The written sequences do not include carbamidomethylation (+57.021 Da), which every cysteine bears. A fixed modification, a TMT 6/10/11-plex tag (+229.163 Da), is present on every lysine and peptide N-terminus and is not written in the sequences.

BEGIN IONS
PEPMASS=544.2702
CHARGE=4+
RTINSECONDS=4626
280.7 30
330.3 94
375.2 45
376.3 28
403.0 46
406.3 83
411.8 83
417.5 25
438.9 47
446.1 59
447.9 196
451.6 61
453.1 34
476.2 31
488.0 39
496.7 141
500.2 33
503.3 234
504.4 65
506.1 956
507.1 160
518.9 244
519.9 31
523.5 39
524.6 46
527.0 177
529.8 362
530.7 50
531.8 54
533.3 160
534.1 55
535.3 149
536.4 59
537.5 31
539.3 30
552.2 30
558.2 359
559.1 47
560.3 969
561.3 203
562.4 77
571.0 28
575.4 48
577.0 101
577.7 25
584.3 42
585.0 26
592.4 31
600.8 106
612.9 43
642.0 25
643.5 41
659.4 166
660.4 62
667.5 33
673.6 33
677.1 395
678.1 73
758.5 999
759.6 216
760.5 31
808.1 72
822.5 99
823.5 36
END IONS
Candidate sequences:
1) NAHSATT(-h2o)WSGQYVGGAEAR, possible, 60%
2) NAHSAT(-h2o)TWSGQYVGGAEAR, unlikely, 10%
3) NAHSATTWS(-h2o)GQYVGGAEAR, unlikely, 10%
4) NAHS(-h2o)ATTWSGQYVGGAEAR, unlikely, 10%
Measured neutral mass: 2173.052 Da
Matched peaks (best match):
ion	m/z
b12^2+	758.5
y6	560.3
b11^2+	677.1
y5	503.3
y6 iso1	561.3
b7^2+	447.9
y7	659.4
b3-NH3	535.3
y8	822.5
y7^2+	330.3
y8^2+	411.8
b6^2+	406.3
y7 iso1	660.4
b3-NH3 iso1	536.4
y3	375.2
y8 iso1	823.5
b3	552.2

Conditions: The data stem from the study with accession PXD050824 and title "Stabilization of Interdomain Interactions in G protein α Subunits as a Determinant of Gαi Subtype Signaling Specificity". Sample from Homo sapiens. Protease used: trypsin. Fragmentation by CID; spectra measured on Orbitrap Fusion. The fragment scans are low resolution (about ±0.5 m/z).